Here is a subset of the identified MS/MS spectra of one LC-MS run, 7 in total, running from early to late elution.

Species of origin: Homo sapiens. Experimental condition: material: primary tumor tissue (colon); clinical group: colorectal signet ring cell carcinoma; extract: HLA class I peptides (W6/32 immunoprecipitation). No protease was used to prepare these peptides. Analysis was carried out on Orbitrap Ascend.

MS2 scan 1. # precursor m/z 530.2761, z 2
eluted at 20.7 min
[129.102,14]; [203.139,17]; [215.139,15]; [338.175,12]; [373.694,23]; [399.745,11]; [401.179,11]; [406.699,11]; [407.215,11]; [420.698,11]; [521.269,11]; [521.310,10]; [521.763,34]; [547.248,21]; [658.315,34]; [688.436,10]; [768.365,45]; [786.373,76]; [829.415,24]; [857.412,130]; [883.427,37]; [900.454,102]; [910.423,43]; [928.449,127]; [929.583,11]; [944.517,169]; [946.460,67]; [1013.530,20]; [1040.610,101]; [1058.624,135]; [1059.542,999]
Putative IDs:
1. DEREKQAAL, secure, 99%
Modified residues: none
Matched intensity: 76%
Assigned peaks:
[129.102,14] ?; [203.139,17] y2; [215.139,15] ?; [338.175,12] ?; [373.694,23] ?; [399.745,11] ?; [401.179,11] b3; [406.699,11] ?; [407.215,11] ?; [420.698,11] b7-NH3^2; [521.269,11] precursor-H2O^2; [521.310,10] ?; [521.763,34] precursor-NH3^2; [547.248,21] ?; [658.315,34] b5; [688.436,10] ?; [768.365,45] b6-H2O; [786.373,76] b6; [829.415,24] a7; [857.412,130] b7; [883.427,37] ?; [900.454,102] a8; [910.423,43] ?; [928.449,127] b8; [929.583,11] ?; [944.517,169] y8; [946.460,67] ?; [1013.530,20] ?; [1040.610,101] ?; [1058.624,135] ?; [1059.542,999] precursor

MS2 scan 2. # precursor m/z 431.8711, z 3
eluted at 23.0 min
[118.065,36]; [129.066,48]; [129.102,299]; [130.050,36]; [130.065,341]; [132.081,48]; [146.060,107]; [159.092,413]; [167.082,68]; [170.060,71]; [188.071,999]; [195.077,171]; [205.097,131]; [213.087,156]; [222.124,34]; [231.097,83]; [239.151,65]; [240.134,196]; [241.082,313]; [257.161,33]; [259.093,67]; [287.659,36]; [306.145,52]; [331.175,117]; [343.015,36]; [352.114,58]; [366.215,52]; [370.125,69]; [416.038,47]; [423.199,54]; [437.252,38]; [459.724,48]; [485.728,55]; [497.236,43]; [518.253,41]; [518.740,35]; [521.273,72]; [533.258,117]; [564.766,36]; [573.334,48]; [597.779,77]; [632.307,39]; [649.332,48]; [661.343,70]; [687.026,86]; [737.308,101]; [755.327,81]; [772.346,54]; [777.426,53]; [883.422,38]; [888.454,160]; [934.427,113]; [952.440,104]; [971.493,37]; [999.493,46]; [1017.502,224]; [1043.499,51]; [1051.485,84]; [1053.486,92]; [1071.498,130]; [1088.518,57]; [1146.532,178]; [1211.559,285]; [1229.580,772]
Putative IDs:
1. EEEEKQKSTW, secure, 99%
Modified residues: none
Matched intensity: 26%
Assigned peaks:
[118.065,36] ?; [129.066,48] ?; [129.102,299] ?; [130.050,36] ?; [130.065,341] ?; [132.081,48] ?; [146.060,107] ?; [159.092,413] W immonium; [167.082,68] ?; [170.060,71] ?; [188.071,999] ?; [195.077,171] ?; [205.097,131] y1; [213.087,156] ?; [222.124,34] ?; [231.097,83] a2; [239.151,65] ?; [240.134,196] ?; [241.082,313] b2-H2O; [257.161,33] ?; [259.093,67] b2; [287.659,36] ?; [306.145,52] y2; [331.175,117] ?; [343.015,36] ?; [352.114,58] ?; [366.215,52] ?; [370.125,69] b3-H2O; [416.038,47] ?; [423.199,54] ?; [437.252,38] ?; [459.724,48] ?; [485.728,55] b8-H2O^2; [497.236,43] ?; [518.253,41] ?; [518.740,35] ?; [521.273,72] y4; [533.258,117] ?; [564.766,36] ?; [573.334,48] ?; [597.779,77] ?; [632.307,39] y5-NH3; [649.332,48] y5; [661.343,70] ?; [687.026,86] ?; [737.308,101] ?; [755.327,81] b6-H2O; [772.346,54] ?; [777.426,53] y6; [883.422,38] b7-H2O; [888.454,160] y7-H2O; [934.427,113] ?; [952.440,104] ?; [971.493,37] ?; [999.493,46] ?; [1017.502,224] y8-H2O; [1043.499,51] ?; [1051.485,84] ?; [1053.486,92] ?; [1071.498,130] b9-H2O; [1088.518,57] ?; [1146.532,178] ?; [1211.559,285] ?; [1229.580,772] ?

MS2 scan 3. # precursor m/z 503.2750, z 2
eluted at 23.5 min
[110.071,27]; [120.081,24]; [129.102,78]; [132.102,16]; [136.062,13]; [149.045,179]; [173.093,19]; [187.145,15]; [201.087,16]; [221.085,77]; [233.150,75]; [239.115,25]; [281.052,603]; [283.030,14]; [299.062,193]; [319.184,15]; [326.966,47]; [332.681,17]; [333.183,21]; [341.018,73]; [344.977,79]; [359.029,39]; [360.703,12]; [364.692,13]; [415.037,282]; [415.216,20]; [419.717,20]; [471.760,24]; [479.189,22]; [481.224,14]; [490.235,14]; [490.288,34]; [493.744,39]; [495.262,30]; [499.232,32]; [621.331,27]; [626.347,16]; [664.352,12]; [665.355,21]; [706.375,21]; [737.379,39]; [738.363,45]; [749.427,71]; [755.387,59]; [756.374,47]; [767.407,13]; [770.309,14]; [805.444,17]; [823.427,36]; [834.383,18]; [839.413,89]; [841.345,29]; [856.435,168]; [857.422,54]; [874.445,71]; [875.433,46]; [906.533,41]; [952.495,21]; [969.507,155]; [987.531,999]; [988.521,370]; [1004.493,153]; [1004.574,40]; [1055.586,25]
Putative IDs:
1. QQKMKETL, probable, 90%
Modified residues: none
Matched intensity: 14%
Assigned peaks:
[110.071,27] ?; [120.081,24] ?; [129.102,78] ?; [132.102,16] y1; [136.062,13] ?; [149.045,179] ?; [173.093,19] ?; [187.145,15] ?; [201.087,16] ?; [221.085,77] ?; [233.150,75] y2; [239.115,25] b2-H2O; [281.052,603] ?; [283.030,14] ?; [299.062,193] ?; [319.184,15] ?; [326.966,47] ?; [332.681,17] ?; [333.183,21] ?; [341.018,73] ?; [344.977,79] ?; [359.029,39] ?; [360.703,12] ?; [364.692,13] ?; [415.037,282] ?; [415.216,20] ?; [419.717,20] ?; [471.760,24] ?; [479.189,22] ?; [481.224,14] ?; [490.235,14] ?; [490.288,34] y4; [493.744,39] ?; [495.262,30] ?; [499.232,32] b4-NH3; [621.331,27] y5; [626.347,16] b5-H2O; [664.352,12] ?; [665.355,21] ?; [706.375,21] ?; [737.379,39] ?; [738.363,45] ?; [749.427,71] y6; [755.387,59] b6-H2O; [756.374,47] b6-NH3; [767.407,13] ?; [770.309,14] ?; [805.444,17] ?; [823.427,36] ?; [834.383,18] ?; [839.413,89] ?; [841.345,29] ?; [856.435,168] b7-H2O; [857.422,54] b7-NH3; [874.445,71] b7; [875.433,46] ?; [906.533,41] ?; [952.495,21] ?; [969.507,155] ?; [987.531,999] ?; [988.521,370] ?; [1004.493,153] ?; [1004.574,40] ?; [1055.586,25] ?

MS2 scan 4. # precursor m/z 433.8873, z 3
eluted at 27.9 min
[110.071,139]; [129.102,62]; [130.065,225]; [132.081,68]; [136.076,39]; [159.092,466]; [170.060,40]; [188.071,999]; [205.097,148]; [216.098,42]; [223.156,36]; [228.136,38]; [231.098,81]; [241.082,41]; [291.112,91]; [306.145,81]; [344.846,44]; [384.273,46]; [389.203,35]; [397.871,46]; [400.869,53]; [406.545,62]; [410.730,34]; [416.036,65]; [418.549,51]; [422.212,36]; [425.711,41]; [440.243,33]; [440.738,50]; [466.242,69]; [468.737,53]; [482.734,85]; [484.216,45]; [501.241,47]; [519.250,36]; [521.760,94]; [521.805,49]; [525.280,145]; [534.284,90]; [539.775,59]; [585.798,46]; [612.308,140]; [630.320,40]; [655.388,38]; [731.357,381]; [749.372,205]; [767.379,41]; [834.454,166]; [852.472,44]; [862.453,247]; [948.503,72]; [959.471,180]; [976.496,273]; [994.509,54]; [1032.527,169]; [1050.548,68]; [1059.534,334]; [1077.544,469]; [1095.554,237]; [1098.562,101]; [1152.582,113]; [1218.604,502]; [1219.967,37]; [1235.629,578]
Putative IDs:
1. EESRKHINTW, secure, 99%
Modified residues: none
Matched intensity: 35%
Assigned peaks:
[110.071,139] H immonium; [129.102,62] ?; [130.065,225] ?; [132.081,68] ?; [136.076,39] ?; [159.092,466] W immonium; [170.060,40] ?; [188.071,999] ?; [205.097,148] y1; [216.098,42] ?; [223.156,36] ?; [228.136,38] ?; [231.098,81] a2; [241.082,41] b2-H2O; [291.112,91] ?; [306.145,81] y2; [344.846,44] ?; [384.273,46] ?; [389.203,35] ?; [397.871,46] ?; [400.869,53] ?; [406.545,62] ?; [410.730,34] ?; [416.036,65] ?; [418.549,51] ?; [422.212,36] ?; [425.711,41] ?; [440.243,33] ?; [440.738,50] b7^2; [466.242,69] HINT internal; [468.737,53] ?; [482.734,85] ?; [484.216,45] b4-H2O; [501.241,47] ?; [519.250,36] ?; [521.760,94] ?; [521.805,49] ?; [525.280,145] ?; [534.284,90] ?; [539.775,59] ?; [585.798,46] ?; [612.308,140] b5-H2O; [630.320,40] b5; [655.388,38] ?; [731.357,381] ?; [749.372,205] b6-H2O; [767.379,41] b6; [834.454,166] ?; [852.472,44] ?; [862.453,247] b7-H2O; [948.503,72] ?; [959.471,180] ?; [976.496,273] b8-H2O; [994.509,54] b8; [1032.527,169] ?; [1050.548,68] ?; [1059.534,334] ?; [1077.544,469] b9-H2O; [1095.554,237] b9; [1098.562,101] ?; [1152.582,113] y9-H2O; [1218.604,502] ?; [1219.967,37] ?; [1235.629,578] ?

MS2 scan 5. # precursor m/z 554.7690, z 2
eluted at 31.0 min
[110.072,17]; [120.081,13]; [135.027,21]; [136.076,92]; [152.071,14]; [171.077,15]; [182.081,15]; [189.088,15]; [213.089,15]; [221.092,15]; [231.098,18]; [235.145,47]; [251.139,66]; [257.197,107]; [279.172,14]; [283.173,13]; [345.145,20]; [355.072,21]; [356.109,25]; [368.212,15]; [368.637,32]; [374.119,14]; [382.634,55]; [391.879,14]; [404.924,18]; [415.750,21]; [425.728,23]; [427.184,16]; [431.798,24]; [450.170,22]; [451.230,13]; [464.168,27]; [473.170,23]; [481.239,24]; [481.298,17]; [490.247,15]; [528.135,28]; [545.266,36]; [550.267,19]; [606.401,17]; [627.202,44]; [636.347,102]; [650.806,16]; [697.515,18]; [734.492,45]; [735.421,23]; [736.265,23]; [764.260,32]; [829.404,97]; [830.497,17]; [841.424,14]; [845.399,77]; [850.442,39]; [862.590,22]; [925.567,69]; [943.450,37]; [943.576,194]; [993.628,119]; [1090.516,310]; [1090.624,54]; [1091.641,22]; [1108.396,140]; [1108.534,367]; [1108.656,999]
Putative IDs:
1. EEDVGKREF, probable, 90%
Modified residues: none
Matched intensity: 19%
Assigned peaks:
[110.072,17] ?; [120.081,13] F immonium; [135.027,21] ?; [136.076,92] ?; [152.071,14] ?; [171.077,15] ?; [182.081,15] ?; [189.088,15] ?; [213.089,15] ?; [221.092,15] ?; [231.098,18] a2; [235.145,47] ?; [251.139,66] ?; [257.197,107] ?; [279.172,14] ?; [283.173,13] ?; [345.145,20] ?; [355.072,21] ?; [356.109,25] b3-H2O; [368.212,15] y6^2; [368.637,32] ?; [374.119,14] b3; [382.634,55] ?; [391.879,14] ?; [404.924,18] ?; [415.750,21] ?; [425.728,23] y7^2; [427.184,16] ?; [431.798,24] ?; [450.170,22] ?; [451.230,13] y3; [464.168,27] ?; [473.170,23] ?; [481.239,24] y8-H2O^2; [481.298,17] ?; [490.247,15] y8^2; [528.135,28] ?; [545.266,36] ?; [550.267,19] ?; [606.401,17] ?; [627.202,44] ?; [636.347,102] y5; [650.806,16] ?; [697.515,18] ?; [734.492,45] ?; [735.421,23] y6; [736.265,23] ?; [764.260,32] ?; [829.404,97] ?; [830.497,17] ?; [841.424,14] ?; [845.399,77] ?; [850.442,39] y7; [862.590,22] ?; [925.567,69] ?; [943.450,37] b8; [943.576,194] ?; [993.628,119] ?; [1090.516,310] ?; [1090.624,54] ?; [1091.641,22] ?; [1108.396,140] ?; [1108.534,367] precursor; [1108.656,999] ?
Apparently also in the isolation window: DMKKKAKLF/2 at m/z 554.83, with y2 279.172, y5 606.401, y6 734.492, b7 830.497, y7 862.590, b8 943.576, y8 993.628

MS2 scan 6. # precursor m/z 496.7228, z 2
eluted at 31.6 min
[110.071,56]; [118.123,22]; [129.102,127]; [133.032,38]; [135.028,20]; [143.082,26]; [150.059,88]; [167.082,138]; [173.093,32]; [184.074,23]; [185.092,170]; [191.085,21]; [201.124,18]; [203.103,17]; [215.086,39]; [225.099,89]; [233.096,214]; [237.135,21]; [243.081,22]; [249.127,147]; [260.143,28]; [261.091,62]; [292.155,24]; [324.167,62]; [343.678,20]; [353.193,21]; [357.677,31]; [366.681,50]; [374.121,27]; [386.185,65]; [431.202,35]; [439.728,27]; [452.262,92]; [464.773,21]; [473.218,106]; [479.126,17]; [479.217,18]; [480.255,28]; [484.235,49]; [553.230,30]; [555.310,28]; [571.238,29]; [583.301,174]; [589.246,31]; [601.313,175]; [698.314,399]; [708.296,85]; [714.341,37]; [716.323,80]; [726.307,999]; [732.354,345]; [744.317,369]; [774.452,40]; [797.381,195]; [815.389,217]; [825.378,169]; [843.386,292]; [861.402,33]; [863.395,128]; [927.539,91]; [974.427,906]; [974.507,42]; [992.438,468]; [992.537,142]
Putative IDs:
1. EMMKSHVM, secure, 99%
Modified residues: none
Matched intensity: 62%
Assigned peaks:
[110.071,56] H immonium; [118.123,22] ?; [129.102,127] ?; [133.032,38] ?; [135.028,20] ?; [143.082,26] ?; [150.059,88] y1; [167.082,138] ?; [173.093,32] ?; [184.074,23] ?; [185.092,170] ?; [191.085,21] ?; [201.124,18] ?; [203.103,17] ?; [215.086,39] ?; [225.099,89] SH internal; [233.096,214] a2; [237.135,21] HV internal; [243.081,22] b2-H2O; [249.127,147] y2; [260.143,28] MK internal; [261.091,62] b2; [292.155,24] y5-H2O^2; [324.167,62] SHV internal; [343.678,20] ?; [353.193,21] KSH internal; [357.677,31] y6-H2O^2; [366.681,50] y6^2; [374.121,27] b3-H2O; [386.185,65] y3; [431.202,35] ?; [439.728,27] ?; [452.262,92] KSHV internal; [464.773,21] ?; [473.218,106] y4; [479.126,17] ?; [479.217,18] ?; [480.255,28] ?; [484.235,49] MKSH internal; [553.230,30] ?; [555.310,28] ?; [571.238,29] ?; [583.301,174] y5-H2O; [589.246,31] b5-H2O; [601.313,175] y5; [698.314,399] ?; [708.296,85] ?; [714.341,37] y6-H2O; [716.323,80] a6; [726.307,999] b6-H2O; [732.354,345] y6; [744.317,369] b6; [774.452,40] ?; [797.381,195] ?; [815.389,217] a7; [825.378,169] b7-H2O; [843.386,292] b7; [861.402,33] ?; [863.395,128] y7; [927.539,91] ?; [974.427,906] ?; [974.507,42] ?; [992.438,468] precursor; [992.537,142] ?

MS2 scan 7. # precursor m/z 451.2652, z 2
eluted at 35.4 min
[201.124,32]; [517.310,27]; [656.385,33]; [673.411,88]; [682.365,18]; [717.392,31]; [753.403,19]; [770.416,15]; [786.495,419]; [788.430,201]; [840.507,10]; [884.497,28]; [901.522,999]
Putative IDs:
1. DLRGRTAL, secure, 99%
Modified residues: none
Matched intensity: 86%
Assigned peaks:
[201.124,32] a2; [517.310,27] y5; [656.385,33] y6-NH3; [673.411,88] y6; [682.365,18] b6-NH3; [717.392,31] ?; [753.403,19] b7-NH3; [770.416,15] b7; [786.495,419] y7; [788.430,201] ?; [840.507,10] ?; [884.497,28] ?; [901.522,999] precursor